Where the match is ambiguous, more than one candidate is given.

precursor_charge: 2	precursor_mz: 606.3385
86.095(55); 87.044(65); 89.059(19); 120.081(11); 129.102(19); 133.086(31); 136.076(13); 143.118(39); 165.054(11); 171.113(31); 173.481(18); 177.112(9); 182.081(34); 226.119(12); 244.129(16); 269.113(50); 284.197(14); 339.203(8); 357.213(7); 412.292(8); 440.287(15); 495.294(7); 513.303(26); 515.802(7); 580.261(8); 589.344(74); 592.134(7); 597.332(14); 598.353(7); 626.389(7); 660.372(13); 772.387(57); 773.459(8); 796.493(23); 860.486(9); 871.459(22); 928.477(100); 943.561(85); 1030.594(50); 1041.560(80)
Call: GLLGVDKLFSY
Estimated confidence: 0.99
Modified residues: none
Chemical formula: C58H90N12O16
Calculated monoisotopic mass: 1210.6598 Da
Share of listed intensity explained: 67%
Fragment matches:
- 86.095: immonium L/I
- 120.081: immonium F
- 136.076: immonium Y
- 143.118: a2
- 171.113: b2
- 182.081: y1
- 244.129: int(DK)
- 269.113: y2
- 284.197: b3
- 357.213: int(DKL)
- 412.292: a5
- 440.287: b5
- 515.802: b10++
- 597.332: prec-H2O++
- 772.387: y6
- 796.493: b8
- 871.459: y7
- 928.477: y8
- 943.561: b9
- 1030.594: b10
- 1041.560: y9

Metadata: Species: Homo sapiens. Conditions of this sample: run type: fraction series; strain: SK-N-MC expressing HLA-A*02:01; material: cells; health: Ewing sarcoma; treatment: untreated; extract: HLA class I peptides (bb7.2 immunoprecipitation); fraction: 10. Peptides analyzed as is, no protease digest. Data acquired on Orbitrap Fusion.